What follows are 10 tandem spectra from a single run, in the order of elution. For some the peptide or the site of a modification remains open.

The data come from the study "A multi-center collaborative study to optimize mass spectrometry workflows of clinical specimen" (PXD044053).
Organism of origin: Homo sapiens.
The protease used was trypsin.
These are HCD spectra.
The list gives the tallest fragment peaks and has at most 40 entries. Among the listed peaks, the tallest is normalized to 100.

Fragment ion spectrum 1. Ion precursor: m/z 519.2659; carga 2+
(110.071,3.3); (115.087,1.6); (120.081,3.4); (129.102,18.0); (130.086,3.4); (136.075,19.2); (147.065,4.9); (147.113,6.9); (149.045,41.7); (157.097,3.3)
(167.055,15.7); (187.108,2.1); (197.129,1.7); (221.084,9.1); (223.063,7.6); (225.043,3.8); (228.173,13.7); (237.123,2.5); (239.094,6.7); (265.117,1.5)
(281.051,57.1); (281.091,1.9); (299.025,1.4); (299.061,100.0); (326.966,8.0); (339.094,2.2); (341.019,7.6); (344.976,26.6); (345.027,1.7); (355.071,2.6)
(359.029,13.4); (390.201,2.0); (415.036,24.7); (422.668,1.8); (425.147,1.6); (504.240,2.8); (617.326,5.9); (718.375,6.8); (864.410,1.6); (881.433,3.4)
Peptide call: GVYTLNNEK (95%)
Share of listed intensity explained: 17%
Measured neutral mass: 1036.517 Da
Cleavage: one end was not made by the enzyme
Marked peaks: a2 (129.102), y1-NH3 (130.086), immonium Y (136.075), y1 (147.113), b2 (157.097), y3 (390.201), y4 (504.240), y5 (617.326), y6 (718.375), y7-NH3 (864.410), y7 (881.433)

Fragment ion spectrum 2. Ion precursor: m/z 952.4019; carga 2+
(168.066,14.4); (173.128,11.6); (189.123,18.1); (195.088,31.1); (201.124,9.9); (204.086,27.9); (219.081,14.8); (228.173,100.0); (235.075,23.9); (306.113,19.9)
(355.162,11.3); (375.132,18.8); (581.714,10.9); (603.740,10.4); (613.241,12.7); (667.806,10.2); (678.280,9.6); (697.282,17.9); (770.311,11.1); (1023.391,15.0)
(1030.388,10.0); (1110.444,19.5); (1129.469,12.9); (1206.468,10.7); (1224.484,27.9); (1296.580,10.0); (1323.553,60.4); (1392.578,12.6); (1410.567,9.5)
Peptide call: GHPQEESEESNVSM[+15.9949]ASLG (90%)
Share of listed intensity explained: 60%
Measured neutral mass: 1902.789 Da
Cleavage: one end was not made by the enzyme
Marked peaks: internal-SL-CO (173.128), y2 (189.123), b2 (195.088), internal-SL (201.124), internal-M[+15.9949]A (219.081), internal-SM[+15.9949] (235.075), internal-SM[+15.9949]A (306.113), internal-PQE (355.162), b11-H2O 2+ (603.740), b6 (678.280), b13-NH3 2+ (697.282), b14-H2O 2+ (770.311), b9 (1023.391), b10 (1110.444), b11-H2O (1206.468), b11 (1224.484), b12 (1323.553), b13-H2O (1392.578), b13 (1410.567)

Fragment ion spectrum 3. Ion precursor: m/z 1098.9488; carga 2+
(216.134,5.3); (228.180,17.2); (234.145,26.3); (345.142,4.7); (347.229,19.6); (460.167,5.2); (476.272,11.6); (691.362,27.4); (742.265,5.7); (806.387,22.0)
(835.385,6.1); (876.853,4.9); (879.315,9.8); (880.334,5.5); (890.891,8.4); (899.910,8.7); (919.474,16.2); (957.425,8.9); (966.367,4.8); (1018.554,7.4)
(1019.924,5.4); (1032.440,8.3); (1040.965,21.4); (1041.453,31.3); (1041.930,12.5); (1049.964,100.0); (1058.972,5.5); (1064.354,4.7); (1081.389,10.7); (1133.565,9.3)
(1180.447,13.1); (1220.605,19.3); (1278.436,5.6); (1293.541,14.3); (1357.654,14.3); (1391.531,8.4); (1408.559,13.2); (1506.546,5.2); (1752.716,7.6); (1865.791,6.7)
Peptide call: ANDES[+79.9663]NEHSDVIDSQELSK (95%)
Share of listed intensity explained: 78%
Measured neutral mass: 2195.883 Da
Marked peaks: y2-H2O (216.134), y2 (234.145), internal-SQE (345.142), y3 (347.229), internal-DSQE (460.167), y4 (476.272), y6 (691.362), b7-H3PO4 (742.265), y7 (806.387), y15-H3PO4 2+ (835.385), b16-H3PO4 2+ (876.853), b8-H3PO4 (879.315), y16-H3PO4 2+ (899.910), y8 (919.474), y17-H3PO4 2+ (957.425), b9-H3PO4 (966.367), y9 (1018.554), prec-H3PO4 2+ (1049.964), b10-H3PO4 (1081.389), y10 (1133.565), b11-H3PO4 (1180.447), y11 (1220.605), b11 (1278.436), b12-H3PO4 (1293.541), y12 (1357.654), b12 (1391.531), b13-H3PO4 (1408.559), b13 (1506.546), b16-H3PO4 (1752.716), b17-H3PO4 (1865.791)

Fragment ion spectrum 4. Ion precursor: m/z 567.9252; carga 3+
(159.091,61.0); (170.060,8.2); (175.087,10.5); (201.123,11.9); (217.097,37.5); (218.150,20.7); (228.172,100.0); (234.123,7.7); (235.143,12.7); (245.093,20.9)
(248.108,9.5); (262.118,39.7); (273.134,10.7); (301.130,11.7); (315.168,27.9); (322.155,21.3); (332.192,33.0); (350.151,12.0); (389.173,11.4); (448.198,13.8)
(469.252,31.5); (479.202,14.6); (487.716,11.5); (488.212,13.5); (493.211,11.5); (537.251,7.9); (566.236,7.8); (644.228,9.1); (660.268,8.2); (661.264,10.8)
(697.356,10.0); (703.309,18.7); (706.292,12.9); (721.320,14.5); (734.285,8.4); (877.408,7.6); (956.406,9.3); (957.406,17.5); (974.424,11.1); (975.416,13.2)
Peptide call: FNWYVDGVEVHNAK and an aluminium ion in place of three protons (+23.958 Da), position not fixed by the fragments (90%)
Measured neutral mass: 1700.754 Da
Marked peaks: immonium W (159.091), y2-NH3 (201.123), y2 (218.150), a2 (234.123), b2-NH3 (245.093), b2 (262.118), internal-NW-CO (273.134), internal-NW (301.130), y3-NH3 (315.168), internal-WY-CO (322.155), y3 (332.192), internal-WY (350.151), b3 (448.198), y4 (469.252), y9-H2O 2+ (487.716), y9-NH3 2+ (488.212), y10-H2O 2+ (537.251), y6-H2O (703.309), y6 (721.320), y8 (877.408), y9-H2O (974.424), y9-NH3 (975.416)

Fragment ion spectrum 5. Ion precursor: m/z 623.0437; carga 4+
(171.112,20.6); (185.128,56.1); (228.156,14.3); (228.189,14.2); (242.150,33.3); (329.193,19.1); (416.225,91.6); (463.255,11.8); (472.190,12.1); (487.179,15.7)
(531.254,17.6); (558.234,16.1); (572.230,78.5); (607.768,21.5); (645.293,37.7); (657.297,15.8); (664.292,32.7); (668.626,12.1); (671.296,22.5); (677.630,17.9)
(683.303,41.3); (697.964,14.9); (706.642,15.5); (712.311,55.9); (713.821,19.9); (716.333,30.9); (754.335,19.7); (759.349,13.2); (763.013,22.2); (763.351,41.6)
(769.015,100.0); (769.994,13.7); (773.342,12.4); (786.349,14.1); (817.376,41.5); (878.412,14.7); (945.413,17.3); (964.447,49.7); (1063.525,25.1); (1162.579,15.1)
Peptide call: ALGISPFHEHAEVVFTANDSGPR and a calcium ion in place of two protons (+37.947 Da), position not fixed by the fragments (90%)
Measured neutral mass: 2488.146 Da
Marked peaks: internal-LG (171.112), b2 (185.128), b3 (242.150), y3 (329.193), y4 (416.225), y5 (531.254), y6 (645.293), b12 2+ (664.292), y18 3+ (683.303), y19 3+ (712.311), b13 2+ (713.821), y7 (716.333), b14 2+ (763.351), y21 3+ (769.015), y8 (817.376), b16-H2O 2+ (878.412), y9 (964.447), y10 (1063.525), y11 (1162.579)

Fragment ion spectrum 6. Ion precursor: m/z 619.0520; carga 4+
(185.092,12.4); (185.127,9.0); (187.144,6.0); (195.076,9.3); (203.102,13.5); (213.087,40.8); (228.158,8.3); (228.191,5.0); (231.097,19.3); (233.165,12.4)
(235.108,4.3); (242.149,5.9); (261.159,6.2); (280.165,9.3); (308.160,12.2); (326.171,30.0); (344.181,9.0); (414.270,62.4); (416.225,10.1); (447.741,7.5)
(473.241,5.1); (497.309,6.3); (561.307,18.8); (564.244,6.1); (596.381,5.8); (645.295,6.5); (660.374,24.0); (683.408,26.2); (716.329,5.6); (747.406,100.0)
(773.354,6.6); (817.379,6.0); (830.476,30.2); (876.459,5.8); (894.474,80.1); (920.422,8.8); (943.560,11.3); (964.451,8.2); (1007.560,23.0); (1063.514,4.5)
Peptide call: ALGISPFHEHAEVVFTANDSGPR with a sodium ion in place of a proton (+21.982 Da); the site is not settled (40%) or something unlisted (60%)
Measured neutral mass: 2472.179 Da
Marked peaks: b2 (185.127), b3 (242.149), y4 (416.225), y6 (645.295), y7 (716.329), y8 (817.379), y9 (964.451), y10 (1063.514)

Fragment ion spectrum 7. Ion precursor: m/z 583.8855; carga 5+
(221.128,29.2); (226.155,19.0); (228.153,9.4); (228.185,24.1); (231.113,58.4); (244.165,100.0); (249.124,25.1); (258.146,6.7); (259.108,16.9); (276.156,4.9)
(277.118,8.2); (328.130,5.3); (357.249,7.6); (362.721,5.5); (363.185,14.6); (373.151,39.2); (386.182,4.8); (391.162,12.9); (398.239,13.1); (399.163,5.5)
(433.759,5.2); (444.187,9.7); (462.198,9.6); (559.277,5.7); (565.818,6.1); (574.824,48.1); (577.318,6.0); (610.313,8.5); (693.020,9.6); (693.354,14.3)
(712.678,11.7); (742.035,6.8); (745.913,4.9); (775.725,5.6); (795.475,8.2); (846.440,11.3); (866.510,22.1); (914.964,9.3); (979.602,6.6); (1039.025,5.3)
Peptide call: EFNAETFTFHADIC[+57.0215]TLSEKERQ[+0.9840]IK (70%) or something unlisted (30%)
Measured neutral mass: 2914.391 Da
Marked peaks: a2 (249.124), b2-H2O (259.108), b2 (277.118), b3-H2O (373.151), internal-TFH (386.182), b3 (391.162), b4-H2O (444.187), b4 (462.198), y15 3+ (610.313), y17 3+ (693.020), y17 3+ isotope (693.354), y18 3+ (742.035), y19 3+ (775.725), y14 2+ (846.440), y15 2+ (914.964), y17 2+ (1039.025)

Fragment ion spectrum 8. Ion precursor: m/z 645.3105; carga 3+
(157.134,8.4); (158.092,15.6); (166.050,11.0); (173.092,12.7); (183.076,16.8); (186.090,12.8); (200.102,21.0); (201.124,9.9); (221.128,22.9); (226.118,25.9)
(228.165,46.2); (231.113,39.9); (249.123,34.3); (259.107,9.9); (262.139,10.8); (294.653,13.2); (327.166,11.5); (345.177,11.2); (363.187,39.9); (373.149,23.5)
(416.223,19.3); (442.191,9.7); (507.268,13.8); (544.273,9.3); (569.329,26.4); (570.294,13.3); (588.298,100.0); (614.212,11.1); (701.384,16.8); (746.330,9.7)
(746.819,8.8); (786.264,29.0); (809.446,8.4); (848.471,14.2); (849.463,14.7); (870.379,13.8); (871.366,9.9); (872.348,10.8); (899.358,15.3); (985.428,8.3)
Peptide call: AQGFTEDTIVFLPQTDK and an aluminium ion in place of three protons (+23.958 Da), position not fixed by the fragments (40%) or something unlisted (60%)
Measured neutral mass: 1932.910 Da
Marked peaks: y3-H2O 2+ (173.092), b2-NH3 (183.076), b2 (200.102), y2 (262.139), y5 2+ (294.653), internal-PQT (327.166), y3-H2O (345.177), y3 (363.187), internal-PQTD (442.191), y5-H2O (570.294), y5 (588.298), y6 (701.384)

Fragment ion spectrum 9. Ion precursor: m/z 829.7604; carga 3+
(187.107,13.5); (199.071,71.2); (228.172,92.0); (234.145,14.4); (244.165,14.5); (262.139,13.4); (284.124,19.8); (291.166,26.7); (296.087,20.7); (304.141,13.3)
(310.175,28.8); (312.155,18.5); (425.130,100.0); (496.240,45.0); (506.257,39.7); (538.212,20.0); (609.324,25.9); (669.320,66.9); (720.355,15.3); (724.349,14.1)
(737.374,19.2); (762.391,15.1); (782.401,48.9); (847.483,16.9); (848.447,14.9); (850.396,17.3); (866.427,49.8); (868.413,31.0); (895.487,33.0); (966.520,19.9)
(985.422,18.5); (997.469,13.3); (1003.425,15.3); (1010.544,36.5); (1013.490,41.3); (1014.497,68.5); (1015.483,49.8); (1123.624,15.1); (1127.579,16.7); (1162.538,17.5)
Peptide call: TTPPVLDSDGSFFLYSK[+57.0215]LTVDK (35%) or something unlisted (65%)
Measured neutral mass: 2486.259 Da
Marked peaks: y2 (262.139), y20 3+ (762.391), y7 (847.483), y8 (1010.544), y9 (1123.624)

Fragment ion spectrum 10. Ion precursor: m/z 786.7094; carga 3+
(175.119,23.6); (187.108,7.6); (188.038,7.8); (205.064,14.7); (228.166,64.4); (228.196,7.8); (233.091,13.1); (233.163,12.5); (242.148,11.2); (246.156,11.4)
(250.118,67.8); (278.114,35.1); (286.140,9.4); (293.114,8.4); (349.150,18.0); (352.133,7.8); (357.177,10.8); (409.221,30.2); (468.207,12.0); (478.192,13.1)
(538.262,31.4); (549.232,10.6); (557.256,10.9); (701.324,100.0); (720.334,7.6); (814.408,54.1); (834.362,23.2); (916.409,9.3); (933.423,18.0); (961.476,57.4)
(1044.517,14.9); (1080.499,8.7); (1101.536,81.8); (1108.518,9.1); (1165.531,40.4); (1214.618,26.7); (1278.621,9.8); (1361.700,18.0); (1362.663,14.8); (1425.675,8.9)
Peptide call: NYAEAK[+42.0106]DVFLGM[+15.9949]FLYEYAR (90%)
Share of listed intensity explained: 81%
Measured neutral mass: 2357.106 Da
Marked peaks: y1 (175.119), internal-GM[+15.9949] (205.064), internal-AK[+42.0106] (242.148), y2 (246.156), a2 (250.118), b2 (278.114), internal-K[+42.0106]D (286.140), internal-YE (293.114), b3 (349.150), internal-GM[+15.9949]F (352.133), internal-AK[+42.0106]D (357.177), y3 (409.221), b4 (478.192), y4 (538.262), b5 (549.232), y5 (701.324), y6 (814.408), b7 (834.362), b8-NH3 (916.409), b8 (933.423), y7 (961.476), y8-CH4SO (1044.517), b9 (1080.499), y9-CH4SO (1101.536), y8 (1108.518), y9 (1165.531), y10-CH4SO (1214.618), y10 (1278.621), y11 (1425.675)